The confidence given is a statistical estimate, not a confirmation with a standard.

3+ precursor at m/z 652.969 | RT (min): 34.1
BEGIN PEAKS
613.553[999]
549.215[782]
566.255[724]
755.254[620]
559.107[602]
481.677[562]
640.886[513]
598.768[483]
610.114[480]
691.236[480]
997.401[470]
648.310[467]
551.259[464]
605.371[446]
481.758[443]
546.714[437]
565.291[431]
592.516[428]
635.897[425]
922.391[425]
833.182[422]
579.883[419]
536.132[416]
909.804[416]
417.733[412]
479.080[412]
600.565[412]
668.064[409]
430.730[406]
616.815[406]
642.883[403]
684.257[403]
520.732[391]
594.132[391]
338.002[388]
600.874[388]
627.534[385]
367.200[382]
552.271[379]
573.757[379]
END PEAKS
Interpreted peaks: y5 566.255, y10²⁺ 598.768, b10-H2O²⁺ 565.291, b8²⁺ 430.730
Sequence: LPDGHLQVTWEDC[Carbamidomethyl]TTGK, 60%

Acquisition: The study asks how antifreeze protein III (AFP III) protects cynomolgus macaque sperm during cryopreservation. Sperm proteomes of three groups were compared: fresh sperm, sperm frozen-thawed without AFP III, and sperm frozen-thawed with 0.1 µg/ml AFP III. Experimental condition: organism: Macaca fascicularis; material: sperm. Digestion: trypsin. Acquired on timsTOF Pro.